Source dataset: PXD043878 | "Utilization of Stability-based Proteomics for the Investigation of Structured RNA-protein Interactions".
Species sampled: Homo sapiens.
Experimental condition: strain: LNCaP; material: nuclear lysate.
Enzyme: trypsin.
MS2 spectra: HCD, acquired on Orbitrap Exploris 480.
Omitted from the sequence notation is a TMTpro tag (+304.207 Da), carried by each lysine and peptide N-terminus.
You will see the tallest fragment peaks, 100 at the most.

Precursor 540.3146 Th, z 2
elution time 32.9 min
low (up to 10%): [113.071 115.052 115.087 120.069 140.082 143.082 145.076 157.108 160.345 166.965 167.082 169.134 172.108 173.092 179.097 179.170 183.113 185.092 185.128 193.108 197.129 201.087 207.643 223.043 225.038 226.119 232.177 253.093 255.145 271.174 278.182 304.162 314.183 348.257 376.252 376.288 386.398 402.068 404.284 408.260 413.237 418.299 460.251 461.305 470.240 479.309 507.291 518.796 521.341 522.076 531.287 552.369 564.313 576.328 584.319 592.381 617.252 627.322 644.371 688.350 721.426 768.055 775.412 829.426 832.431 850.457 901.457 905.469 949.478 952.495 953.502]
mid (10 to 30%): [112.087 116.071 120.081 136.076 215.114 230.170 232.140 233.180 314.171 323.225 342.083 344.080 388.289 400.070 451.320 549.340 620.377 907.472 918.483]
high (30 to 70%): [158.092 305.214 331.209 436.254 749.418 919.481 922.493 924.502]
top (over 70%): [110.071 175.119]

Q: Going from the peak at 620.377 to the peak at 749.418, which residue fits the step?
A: The residue matching the gap of 129.041 is glutamate (E), residue mass 129.043.

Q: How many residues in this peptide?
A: Number of residues: 7.

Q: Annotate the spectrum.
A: imm. R-17 = 112.087; y1-18 = 157.108; y1-17 = 158.092; y1 = 175.119; y2-17 = 215.114; y2 = 232.140; tag ion = 305.214; int LAE = 314.171; y3-17 = 314.183; y3 = 331.209; a1 = 408.260; int LAEV = 413.237; b1 = 436.254; y4 = 460.251; a2 = 521.341; y5 = 531.287; b2 = 549.340; a3 = 592.381; b3 = 620.377; y6 = 644.371; a4 = 721.426; b4 = 749.418

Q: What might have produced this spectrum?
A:
  MLAEVGR (confidence 99%)

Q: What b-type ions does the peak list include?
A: b1, b2, b3 and b4.

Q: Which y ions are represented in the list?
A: y1, y2, y3, y4, y5 and y6.

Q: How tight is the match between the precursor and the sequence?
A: Referenced to the computed m/z of 540.3138, the error is +1.6 ppm.